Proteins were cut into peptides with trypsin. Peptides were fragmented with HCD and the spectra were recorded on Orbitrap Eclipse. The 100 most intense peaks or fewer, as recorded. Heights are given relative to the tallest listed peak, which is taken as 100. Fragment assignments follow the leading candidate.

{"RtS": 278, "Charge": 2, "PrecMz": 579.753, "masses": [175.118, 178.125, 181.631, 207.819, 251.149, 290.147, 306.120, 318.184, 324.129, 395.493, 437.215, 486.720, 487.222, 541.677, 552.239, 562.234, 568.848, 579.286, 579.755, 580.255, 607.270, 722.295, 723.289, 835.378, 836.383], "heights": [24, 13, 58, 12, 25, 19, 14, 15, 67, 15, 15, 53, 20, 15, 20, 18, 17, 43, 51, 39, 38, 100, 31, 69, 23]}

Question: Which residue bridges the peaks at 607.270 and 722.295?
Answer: Observed 115.025, residue mass 115.027, matched to asparagine (N) with deamidation.

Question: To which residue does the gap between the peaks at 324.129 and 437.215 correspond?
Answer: Observed 113.086, residue mass 113.084, matched to leucine or isoleucine (L/I).

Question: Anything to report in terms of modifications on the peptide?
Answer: Yes, the peptide has deamidation on N5.

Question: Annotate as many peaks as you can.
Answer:
- 722.30: y6
- 835.38: y7
- 324.13: b3
- 486.72: y8++
- 579.76: precursor++
- 580.26: precursor++ 13C
- 607.27: y5
- 723.29: b7-NH3
- 251.15: HI internal
- 175.12: y1
- 836.38: y7 13C
- 487.22: y8++ 13C
- 552.24: b5
- 290.15: y2
- 437.22: b4
- 306.12: b3-H2O

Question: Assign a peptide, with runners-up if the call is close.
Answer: {"GEHIN(deam)STEDR": "99%"}